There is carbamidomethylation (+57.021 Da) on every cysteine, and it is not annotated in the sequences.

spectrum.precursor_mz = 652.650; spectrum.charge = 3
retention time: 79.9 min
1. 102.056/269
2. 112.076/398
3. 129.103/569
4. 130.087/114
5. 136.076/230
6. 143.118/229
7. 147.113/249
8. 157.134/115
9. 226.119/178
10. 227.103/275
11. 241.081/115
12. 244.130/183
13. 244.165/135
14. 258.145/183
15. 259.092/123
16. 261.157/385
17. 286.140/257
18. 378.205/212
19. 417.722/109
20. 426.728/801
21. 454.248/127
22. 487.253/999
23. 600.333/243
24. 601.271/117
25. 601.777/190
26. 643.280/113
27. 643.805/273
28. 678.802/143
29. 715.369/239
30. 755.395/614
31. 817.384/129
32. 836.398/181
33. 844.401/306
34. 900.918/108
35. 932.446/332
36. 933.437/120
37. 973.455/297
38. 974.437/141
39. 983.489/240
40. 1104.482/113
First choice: [Acetyl]-KETKPEPMEEDLPENK [99%]
Elemental formula: C83H134N20O32S | Monoisotopic mass: 1954.9194 Da | Matched intensity: 68% | Backbone bonds with an ion: 9 of 15 | Protein match: Stress-induced-phosphoprotein 1 (STIP1, P31948) | Residues: 207-222 | Neutral mass: 1954.928 Da | Order taken from the database: K1-E6, P13-E14
Ion assignments: 102.056 (imm. E), 129.103 (y1-H2O), 130.087 (y1-NH3), 143.118 (a1), 147.113 (y1), 227.103 (int(PE)), 241.081 (int(EE-H2O)), 244.130 (y4++), 259.092 (int(EE)), 261.157 (y2), 378.205 (b6++), 417.722 (b7-H2O++), 426.728 (b7++), 487.253 (y4), 600.333 (y5), 601.271 (y10++), 678.802 (b11++), 715.369 (y6), 755.395 (b6), 844.401 (y7), 973.455 (y8), 983.489 (b8), 1104.482 (y9)

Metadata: The sample was sourced from Homo sapiens. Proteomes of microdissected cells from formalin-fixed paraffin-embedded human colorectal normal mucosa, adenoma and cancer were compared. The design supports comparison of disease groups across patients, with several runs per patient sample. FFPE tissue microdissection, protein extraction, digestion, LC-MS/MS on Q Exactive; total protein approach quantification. Sample conditions: material: colorectal tissue, microdissected cells (FFPE); clinical group: adenoma. The peptides come from proteins digested with trypsin. Ion dissociation was performed by HCD.